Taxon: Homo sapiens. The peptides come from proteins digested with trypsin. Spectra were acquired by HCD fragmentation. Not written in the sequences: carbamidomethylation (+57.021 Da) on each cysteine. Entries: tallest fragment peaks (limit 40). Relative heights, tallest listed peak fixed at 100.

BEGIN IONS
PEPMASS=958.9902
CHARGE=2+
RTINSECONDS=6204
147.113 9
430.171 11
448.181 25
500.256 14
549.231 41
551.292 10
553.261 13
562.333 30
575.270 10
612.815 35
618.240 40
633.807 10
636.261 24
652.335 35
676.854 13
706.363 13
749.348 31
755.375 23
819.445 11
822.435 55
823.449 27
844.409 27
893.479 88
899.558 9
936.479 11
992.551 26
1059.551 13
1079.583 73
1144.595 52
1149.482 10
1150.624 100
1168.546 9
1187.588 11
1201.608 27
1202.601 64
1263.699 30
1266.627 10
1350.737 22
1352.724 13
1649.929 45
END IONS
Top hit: [Carbamyl]-AYSTTSIASVAGLTAAAYR
Chance of being right: 0.99
Molecular formula: C83H133N23O29; Measured neutral mass: 1915.966 Da
Ion assignments:
448.181  b4-H2O
549.231  b5-H2O
551.292  y5
636.261  b6-H2O
652.335  y6
749.348  b7-H2O
822.435  y8
893.479  y9
992.551  y10
1079.583  y11
1150.624  y12
1263.699  y13
1350.737  y14